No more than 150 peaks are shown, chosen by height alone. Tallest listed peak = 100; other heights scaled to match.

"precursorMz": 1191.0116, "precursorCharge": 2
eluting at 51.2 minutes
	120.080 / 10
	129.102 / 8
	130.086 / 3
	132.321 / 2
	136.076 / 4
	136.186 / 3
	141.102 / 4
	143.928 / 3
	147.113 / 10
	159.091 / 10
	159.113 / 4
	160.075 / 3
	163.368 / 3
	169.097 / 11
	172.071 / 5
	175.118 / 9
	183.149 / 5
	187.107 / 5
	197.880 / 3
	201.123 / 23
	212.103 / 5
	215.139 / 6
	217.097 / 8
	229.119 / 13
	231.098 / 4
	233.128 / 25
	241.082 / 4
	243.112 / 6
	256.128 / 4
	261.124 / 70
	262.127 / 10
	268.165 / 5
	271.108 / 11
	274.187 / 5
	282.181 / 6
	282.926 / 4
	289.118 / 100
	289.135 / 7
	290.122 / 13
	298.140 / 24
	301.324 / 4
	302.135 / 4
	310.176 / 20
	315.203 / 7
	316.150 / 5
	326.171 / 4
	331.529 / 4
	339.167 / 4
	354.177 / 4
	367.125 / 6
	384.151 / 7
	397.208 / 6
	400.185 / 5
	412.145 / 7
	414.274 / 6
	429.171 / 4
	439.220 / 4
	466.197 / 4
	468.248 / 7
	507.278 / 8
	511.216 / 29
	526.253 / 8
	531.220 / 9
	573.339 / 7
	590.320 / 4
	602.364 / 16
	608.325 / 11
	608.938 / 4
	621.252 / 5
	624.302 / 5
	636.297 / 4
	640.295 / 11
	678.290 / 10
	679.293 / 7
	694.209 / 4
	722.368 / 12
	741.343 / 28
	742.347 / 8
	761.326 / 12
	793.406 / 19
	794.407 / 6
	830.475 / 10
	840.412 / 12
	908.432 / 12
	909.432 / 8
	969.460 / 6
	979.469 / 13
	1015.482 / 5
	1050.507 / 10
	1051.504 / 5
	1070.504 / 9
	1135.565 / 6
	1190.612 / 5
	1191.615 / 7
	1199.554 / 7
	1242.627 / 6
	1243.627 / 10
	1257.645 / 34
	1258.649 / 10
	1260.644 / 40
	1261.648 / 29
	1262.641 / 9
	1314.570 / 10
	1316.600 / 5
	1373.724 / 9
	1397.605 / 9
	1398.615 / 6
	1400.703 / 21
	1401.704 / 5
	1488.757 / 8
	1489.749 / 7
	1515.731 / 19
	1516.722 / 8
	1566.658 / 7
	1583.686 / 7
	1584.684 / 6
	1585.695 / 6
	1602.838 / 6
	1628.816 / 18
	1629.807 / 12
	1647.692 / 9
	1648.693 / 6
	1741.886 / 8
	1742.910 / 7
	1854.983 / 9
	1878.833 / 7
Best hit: DISVDGFWM[Oxidation]DETEVTNSEYK
Confidence: 0.99
Precursor error: +1.4 ppm | Share of listed intensity explained: 23% | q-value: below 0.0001 | Measured neutral mass: 2380.009 Da | Order taken from the database: D1-I2, V4-F7, W8-M9
Explained peaks: 120.080 [immonium F]; 129.102 [y_1-H2O]; 130.086 [y_1-NH3]; 136.076 [immonium Y]; 147.113 [y_1]; 159.091 [immonium W]; 201.123 [a_2]; 229.119 [b_2]; 298.140 [b_3-H2O]; 302.135 [internal SVD]; 310.176 [y_2]; 316.150 [b_3]; 397.208 [b_4-H2O]; 439.220 [y_3]; 526.253 [y_4]; 640.295 [y_5]; 741.343 [y_6]; 742.347 [y_6 isotope]; 840.412 [y_7]; 969.460 [y_8]; 1070.504 [y_9]; 1199.554 [y_10]; 1314.570 [y_11]; 1397.605 [y_12-CH4SO]; 1398.615 [y_12-CH4SO isotope]; 1583.686 [y_13-CH4SO]; 1584.684 [y_13-CH4SO isotope]; 1585.695 [y_13-CH4SO 2nd isotope]; 1647.692 [y_13]; 1648.693 [y_13 isotope]

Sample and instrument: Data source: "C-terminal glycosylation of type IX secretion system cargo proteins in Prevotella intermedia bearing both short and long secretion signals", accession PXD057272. The analysed material came from Prevotella intermedia ATCC 25611 = DSM 20706. Conditions of this sample: strain: ATCC 25611; medium: brain-heart infusion and tryptic soy broth with hemin, vitamin K and cysteine; time: 24 h growth. The peptides result from digestion with trypsin. Acquisition instrument: Orbitrap Fusion Lumos.